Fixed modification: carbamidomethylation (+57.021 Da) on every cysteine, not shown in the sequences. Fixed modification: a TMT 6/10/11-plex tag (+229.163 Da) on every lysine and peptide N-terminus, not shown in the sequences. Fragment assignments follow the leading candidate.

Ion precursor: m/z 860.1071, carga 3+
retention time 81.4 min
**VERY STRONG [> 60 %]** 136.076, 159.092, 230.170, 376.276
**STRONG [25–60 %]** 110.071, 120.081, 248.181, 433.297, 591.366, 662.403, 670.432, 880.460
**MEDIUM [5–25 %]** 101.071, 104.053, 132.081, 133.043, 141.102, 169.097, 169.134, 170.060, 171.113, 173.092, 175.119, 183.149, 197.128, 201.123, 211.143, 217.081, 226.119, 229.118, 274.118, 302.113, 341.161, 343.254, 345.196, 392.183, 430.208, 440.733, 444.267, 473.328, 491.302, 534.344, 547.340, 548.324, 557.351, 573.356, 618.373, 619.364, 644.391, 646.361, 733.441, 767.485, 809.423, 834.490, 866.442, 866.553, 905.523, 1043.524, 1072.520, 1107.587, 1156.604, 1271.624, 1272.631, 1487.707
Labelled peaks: {"136.076": "immonium Y", "159.092": "immonium W", "173.092": "int(AT)", "201.123": "int(LD-28)", "217.081": "int(SE)", "229.118": "int(LD)", "230.170": "intact tag", "274.118": "int(DW-28)", "302.113": "int(DW)", "343.254": "b1", "376.276": "y1", "392.183": "int(YLD)", "430.208": "int(WATA)", "433.297": "y2", "534.344": "y3", "573.356": "y4-18", "591.366": "y4", "644.391": "y5-18", "646.361": "b4", "662.403": "y5", "733.441": "y6", "809.423": "b5", "834.490": "y7", "880.460": "b6", "905.523": "y8", "1043.524": "b7", "1156.604": "b8", "1271.624": "b9", "1272.631": "b9 iso1", "1487.707": "b11"}
Leading candidate: LSSEYAYLDTDWATAAGTGK
Probability correct: 0.99
PTMs: only the fixed ones
Elemental formula: C110[13C]8H178N24[15N]2O38
Theoretical neutral mass: 2577.3004 Da
Error: -0.4 ppm
Intensity explained: 65%
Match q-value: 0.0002
From protein: CD97 antigen (LOC100711582, I3KHI4)
Residues: 303-322
Species: Oreochromis niloticus

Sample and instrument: The sample was obtained from Oreochromis niloticus niloticus. Digestion enzyme: trypsin. The instrument was Q Exactive, and the fragmentation method was HCD.